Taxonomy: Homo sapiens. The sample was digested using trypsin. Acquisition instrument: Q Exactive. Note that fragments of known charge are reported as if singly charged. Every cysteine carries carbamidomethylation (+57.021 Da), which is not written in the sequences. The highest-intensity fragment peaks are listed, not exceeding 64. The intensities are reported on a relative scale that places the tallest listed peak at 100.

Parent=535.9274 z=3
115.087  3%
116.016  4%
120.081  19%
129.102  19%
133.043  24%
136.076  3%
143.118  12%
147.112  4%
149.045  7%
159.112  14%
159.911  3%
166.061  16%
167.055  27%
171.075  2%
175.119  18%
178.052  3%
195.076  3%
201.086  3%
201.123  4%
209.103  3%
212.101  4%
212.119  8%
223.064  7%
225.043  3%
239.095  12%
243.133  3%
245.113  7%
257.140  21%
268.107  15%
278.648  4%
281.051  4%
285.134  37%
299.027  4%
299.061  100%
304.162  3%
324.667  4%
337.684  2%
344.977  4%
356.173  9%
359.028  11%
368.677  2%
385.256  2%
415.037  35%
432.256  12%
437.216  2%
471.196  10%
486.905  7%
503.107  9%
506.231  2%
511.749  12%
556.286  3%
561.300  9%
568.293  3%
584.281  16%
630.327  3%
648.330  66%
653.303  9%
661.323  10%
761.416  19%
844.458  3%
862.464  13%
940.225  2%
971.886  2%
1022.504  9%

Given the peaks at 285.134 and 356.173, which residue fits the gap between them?
Here the gap is 71.039, a match for alanine (A) with its residue mass of 71.037.

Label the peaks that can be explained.
y1 +R at 175.12 | y2 +E at 304.16 | y3 +K at 432.26 | y4 +E at 561.30 | y5 +S at 648.33 | y5^2 at 324.67 | y6 +L at 761.42 | y7 +T at 862.46 | y8 +C at 1022.50 | y8^2 at 511.75 | y9^2 +I at 568.29 | y11^2 +AD at 661.32 | y12^3 +H at 486.91 | b2 +FH at 285.13 | b3 +A at 356.17 | b4 +D at 471.20 | b5 +I at 584.28 | y5-H2O at 630.33 | y7-H2O at 844.46 | a2 at 257.14 | a5 at 556.29 | internal-LS at 201.12 | internal-HA at 209.10 | internal-HADI at 437.22 | immonium F at 120.08 | immonium C(cam) at 133.04

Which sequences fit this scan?
* FHADICTLSEKER: 99%